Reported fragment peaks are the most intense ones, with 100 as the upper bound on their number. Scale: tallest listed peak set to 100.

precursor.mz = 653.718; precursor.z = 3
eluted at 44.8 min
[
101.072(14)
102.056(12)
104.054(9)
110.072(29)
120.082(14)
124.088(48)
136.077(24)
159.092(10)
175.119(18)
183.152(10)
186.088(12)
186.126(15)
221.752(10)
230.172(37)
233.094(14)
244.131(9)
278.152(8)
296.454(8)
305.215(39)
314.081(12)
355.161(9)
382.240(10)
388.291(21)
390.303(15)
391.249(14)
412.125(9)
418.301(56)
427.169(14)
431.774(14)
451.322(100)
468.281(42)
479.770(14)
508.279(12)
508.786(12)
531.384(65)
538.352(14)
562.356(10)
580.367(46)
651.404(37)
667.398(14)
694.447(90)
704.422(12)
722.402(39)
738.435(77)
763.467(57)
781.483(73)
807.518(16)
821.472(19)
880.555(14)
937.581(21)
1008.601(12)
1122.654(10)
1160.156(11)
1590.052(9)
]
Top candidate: (tmtpro)-LLYSVGANVSAEK(tmtpro) (highly likely, 90%)
Modified residues: a TMTpro tag on the N-terminus and a TMTpro tag on K13
Chemical formula: C76[13C]14H149N17[15N]4O26
Explained intensity: 58%
Bond coverage: 12 of 12
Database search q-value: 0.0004
Protein match: von Willebrand factor A domain-containing protein 8 (Vwa8, Q8CC88)
Organism: Mus musculus
Residues the ladder does not order: none
Ions assigned:
102.056,imm E
136.077,imm Y
186.088,internal AN
244.131,internal SVG
305.215,cleaved tag
390.303,a1
418.301,b1
451.322,y1
531.384,b2
562.356,y2-18
580.367,y2
651.404,y3
694.447,b3
738.435,y4
763.467,b4-18
781.483,b4
880.555,b5
937.581,b6
1008.601,b7
1122.654,b8

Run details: Biological source: Mus musculus. Sample conditions: material: medial prefrontal cortex. Peptides were generated by digestion with trypsin. The data come from Orbitrap Fusion Lumos.